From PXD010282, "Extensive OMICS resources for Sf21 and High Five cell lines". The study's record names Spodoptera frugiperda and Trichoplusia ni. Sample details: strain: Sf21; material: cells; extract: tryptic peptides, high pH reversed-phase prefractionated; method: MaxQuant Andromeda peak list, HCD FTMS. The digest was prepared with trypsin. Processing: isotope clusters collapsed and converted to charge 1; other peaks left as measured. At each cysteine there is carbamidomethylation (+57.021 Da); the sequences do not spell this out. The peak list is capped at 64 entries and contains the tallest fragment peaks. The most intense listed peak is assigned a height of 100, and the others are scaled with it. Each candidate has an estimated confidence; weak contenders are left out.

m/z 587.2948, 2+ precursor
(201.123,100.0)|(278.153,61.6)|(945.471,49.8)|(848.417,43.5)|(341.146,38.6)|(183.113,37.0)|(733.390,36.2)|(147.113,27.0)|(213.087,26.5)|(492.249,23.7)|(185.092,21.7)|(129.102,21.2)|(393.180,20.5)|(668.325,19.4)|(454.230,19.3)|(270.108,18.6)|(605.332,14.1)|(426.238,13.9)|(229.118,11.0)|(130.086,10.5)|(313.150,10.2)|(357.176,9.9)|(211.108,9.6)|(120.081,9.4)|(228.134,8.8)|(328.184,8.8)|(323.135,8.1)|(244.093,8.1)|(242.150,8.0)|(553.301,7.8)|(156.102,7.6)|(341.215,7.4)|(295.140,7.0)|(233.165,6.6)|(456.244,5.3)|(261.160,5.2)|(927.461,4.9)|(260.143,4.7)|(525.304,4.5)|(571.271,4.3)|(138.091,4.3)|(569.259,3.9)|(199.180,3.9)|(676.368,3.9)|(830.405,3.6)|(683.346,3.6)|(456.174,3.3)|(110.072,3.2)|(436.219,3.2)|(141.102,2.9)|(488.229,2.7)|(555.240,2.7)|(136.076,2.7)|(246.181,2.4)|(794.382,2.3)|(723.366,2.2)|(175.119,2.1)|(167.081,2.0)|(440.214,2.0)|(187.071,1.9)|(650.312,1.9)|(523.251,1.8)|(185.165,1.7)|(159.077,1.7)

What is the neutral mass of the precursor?
1172.575 Da, i.e. (m/z − 1.00728) × 2.

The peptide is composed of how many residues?
11 residues in total.

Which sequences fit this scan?
EVPDGAIVDMK [high]

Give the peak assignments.
129.102  y1-H2O
130.086  y1-NH3
147.113  y1
185.092  internal-PD-CO
201.123  a2
211.108  b2-H2O
213.087  internal-PD
229.118  b2
242.150  internal-GAI
244.093  internal-DGA
260.143  y2-H2O
270.108  internal-PDG
278.153  y2
328.184  internal-IVD
341.146  internal-PDGA
357.176  internal-DGAI
393.180  y3
454.230  internal-PDGAI
492.249  y4
553.301  internal-PDGAIV
569.259  b6
605.332  y5
676.368  y6
733.390  y7
830.405  y8-H2O
848.417  y8
927.461  y9-H2O
945.471  y9

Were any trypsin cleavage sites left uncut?
Count: 0.

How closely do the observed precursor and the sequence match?
Against the calculated m/z of 587.2946, the error is +0.3 ppm.

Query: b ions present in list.
b2 and b6.

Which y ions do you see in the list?
y1, y2, y3, y4, y5, y6, y7, y8 and y9.